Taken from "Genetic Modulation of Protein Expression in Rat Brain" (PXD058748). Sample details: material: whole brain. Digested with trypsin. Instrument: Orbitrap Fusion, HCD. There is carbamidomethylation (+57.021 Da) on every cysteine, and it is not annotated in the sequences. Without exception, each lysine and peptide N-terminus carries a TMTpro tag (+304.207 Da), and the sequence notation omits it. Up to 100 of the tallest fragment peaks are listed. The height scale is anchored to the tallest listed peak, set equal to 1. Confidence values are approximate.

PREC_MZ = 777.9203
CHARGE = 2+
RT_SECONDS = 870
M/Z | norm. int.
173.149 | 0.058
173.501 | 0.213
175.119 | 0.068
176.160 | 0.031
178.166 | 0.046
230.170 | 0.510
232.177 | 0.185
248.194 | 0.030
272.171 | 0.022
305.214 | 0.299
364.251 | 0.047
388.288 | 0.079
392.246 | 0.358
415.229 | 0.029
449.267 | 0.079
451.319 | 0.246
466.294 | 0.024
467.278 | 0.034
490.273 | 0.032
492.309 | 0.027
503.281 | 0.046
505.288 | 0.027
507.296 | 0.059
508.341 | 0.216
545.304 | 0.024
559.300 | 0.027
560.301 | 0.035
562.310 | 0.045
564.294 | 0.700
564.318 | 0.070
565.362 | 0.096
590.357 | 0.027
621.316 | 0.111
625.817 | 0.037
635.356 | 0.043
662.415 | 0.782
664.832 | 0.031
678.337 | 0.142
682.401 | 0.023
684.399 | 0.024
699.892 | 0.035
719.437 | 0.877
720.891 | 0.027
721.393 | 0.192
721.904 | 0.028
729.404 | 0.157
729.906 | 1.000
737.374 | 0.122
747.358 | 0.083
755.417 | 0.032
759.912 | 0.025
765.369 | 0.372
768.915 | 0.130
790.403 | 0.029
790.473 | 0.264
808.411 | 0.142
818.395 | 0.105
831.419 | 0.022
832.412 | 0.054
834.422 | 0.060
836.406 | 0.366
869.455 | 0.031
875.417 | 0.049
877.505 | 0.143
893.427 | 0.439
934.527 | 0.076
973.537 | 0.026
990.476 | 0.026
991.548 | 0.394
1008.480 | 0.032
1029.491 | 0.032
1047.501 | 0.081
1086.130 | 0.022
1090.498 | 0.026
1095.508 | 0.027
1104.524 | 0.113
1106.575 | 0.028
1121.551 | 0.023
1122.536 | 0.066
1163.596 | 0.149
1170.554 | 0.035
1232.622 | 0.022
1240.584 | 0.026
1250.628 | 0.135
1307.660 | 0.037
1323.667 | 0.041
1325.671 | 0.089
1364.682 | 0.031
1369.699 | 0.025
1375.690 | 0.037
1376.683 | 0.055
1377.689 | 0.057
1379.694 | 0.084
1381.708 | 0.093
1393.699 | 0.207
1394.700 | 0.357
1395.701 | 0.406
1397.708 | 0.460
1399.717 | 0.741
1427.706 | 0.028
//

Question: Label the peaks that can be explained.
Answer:
mz,ion
719.437,y5
662.415,y4
564.294,b3
893.427,b8
991.548,y9
765.369,b6
836.406,b7
392.246,b1
305.214,tag ion
790.473,y6
451.319,y1
508.341,y2
1163.596,y11
877.505,y7
808.411,a7
678.337,b5
768.915,precursor-H2O²⁺
737.374,a6
1104.524,b11
621.316,b4
818.395,b7-H2O
565.362,y3
747.358,b6-H2O
1047.501,b10
449.267,b2
934.527,y8
875.417,b8-H2O
364.251,a1
1029.491,b10-H2O
1106.575,y10
973.537,y9-H2O
990.476,b9

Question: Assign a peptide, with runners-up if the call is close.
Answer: SGDGGSAGPGGK (confidence 99%)

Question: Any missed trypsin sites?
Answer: Zero.

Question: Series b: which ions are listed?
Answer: b1, b2, b3, b4, b5, b6, b7, b8, b9, b10 and b11.

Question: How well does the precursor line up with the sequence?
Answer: That is an error of -2.2 ppm, since the calculated m/z is 777.9220.

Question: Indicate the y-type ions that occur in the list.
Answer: y1, y2, y3, y4, y5, y6, y7, y8, y9, y10 and y11.